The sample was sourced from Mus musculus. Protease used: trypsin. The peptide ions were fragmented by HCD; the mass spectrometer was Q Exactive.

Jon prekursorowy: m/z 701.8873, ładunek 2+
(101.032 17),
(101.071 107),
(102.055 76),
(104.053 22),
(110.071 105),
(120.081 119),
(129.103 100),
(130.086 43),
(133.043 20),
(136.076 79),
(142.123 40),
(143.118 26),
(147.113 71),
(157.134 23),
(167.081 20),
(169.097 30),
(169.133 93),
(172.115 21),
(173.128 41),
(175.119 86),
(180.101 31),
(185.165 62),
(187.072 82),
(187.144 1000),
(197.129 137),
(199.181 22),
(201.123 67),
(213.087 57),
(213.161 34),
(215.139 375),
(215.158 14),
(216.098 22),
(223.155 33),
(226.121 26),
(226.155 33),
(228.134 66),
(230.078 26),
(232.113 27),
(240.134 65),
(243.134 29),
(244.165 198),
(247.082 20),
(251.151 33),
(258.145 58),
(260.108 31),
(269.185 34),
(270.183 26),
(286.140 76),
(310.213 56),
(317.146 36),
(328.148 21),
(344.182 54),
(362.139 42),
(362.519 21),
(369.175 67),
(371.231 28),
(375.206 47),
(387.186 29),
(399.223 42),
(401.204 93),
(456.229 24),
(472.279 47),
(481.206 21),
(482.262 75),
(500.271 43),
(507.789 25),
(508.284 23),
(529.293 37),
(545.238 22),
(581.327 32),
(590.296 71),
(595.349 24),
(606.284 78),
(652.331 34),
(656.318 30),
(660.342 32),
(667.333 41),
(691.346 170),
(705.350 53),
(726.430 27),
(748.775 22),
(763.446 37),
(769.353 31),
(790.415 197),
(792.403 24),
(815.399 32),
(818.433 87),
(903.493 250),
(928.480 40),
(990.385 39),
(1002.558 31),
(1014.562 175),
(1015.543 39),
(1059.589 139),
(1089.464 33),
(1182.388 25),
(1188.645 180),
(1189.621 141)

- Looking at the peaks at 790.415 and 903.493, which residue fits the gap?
  Spacing 113.078 -> leucine or isoleucine (L/I), residue mass 113.084.

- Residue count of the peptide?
  13 residues in total.

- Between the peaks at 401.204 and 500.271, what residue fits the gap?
  Peak-to-peak difference 99.067; matches valine (V), residue mass 99.068.

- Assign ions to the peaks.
  y1 +K: 147.113
y2 +P: 244.165
y3 +M: 375.206
y5 +SQ: 590.296
y6 +T: 691.346
y7 +V: 790.415
y8 +I: 903.493
y9 +V: 1002.558
y10 +G: 1059.589
b2 +TI: 215.139
b3 +E: 344.182
b4 +G: 401.204
b5 +V: 500.271
y1-18: 129.103
y1-17: 130.086
y2-18: 226.155
b2-18: 197.129
b5-18: 482.262
b6-18: 595.349
a2: 187.144
a5: 472.279
internal-VT-28: 173.128
internal-VI-28: 185.165
internal-EG: 187.072
internal-VT: 201.123
internal-VI: 213.161
internal-SQ: 216.098
internal-QM-28: 232.113
internal-IE: 243.134
internal-QM: 260.108
internal-GVI: 270.183
internal-EGV: 286.140
internal-TSQ: 317.146
internal-IEGV: 399.223
Imm-Q: 101.071
Imm-E: 102.055
Imm-M: 104.053

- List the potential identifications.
  TIEGVIVTSQMPK
Confidence: 99%

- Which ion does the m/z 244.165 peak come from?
  The m/z 244.165 peak is y2, meaning the last 2 residues (PK), charge 1+.